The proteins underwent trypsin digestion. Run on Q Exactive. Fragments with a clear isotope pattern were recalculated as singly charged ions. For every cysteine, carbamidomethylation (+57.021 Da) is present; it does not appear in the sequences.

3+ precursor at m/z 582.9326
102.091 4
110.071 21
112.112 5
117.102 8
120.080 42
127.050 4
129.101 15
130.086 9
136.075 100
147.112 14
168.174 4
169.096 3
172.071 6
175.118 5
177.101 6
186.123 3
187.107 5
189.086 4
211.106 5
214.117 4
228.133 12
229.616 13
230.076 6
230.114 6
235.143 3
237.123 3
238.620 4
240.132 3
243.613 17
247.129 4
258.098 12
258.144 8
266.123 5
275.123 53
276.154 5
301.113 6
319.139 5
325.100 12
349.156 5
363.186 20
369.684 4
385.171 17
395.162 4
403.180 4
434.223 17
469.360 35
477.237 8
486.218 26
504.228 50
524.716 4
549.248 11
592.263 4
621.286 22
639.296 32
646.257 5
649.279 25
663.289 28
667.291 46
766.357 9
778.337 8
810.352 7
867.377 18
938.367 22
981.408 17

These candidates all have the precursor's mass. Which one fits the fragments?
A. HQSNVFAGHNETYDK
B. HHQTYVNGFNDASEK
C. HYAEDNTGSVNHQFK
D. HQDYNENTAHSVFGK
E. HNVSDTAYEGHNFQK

B (HHQTYVNGFNDASEK).

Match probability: 99%
Annotated peaks:
y1	147.112
y2	276.154
y3	363.186
y4	434.223
y5	549.248
y6	663.289
y7	810.352
y8	867.377
b2	275.123
b3	403.180
b4	504.228
b5	667.291
b6	766.357
y1-H2O	129.101
y1-NH3	130.086
y2-H2O	258.144
y5-H2O++	266.123
y6-NH3	646.257
b3-H2O	385.171
b4-H2O	486.218
b4-H2O++	243.613
b5-H2O	649.279
a2	247.129
a5	639.296
NG internal	172.071
VN-CO internal	186.123
VN internal	214.117
ND internal	230.076
QT internal	230.114
NDA internal	301.113
NGF internal	319.139
imm(H)	110.071
imm(F)	120.080
imm(Y)	136.075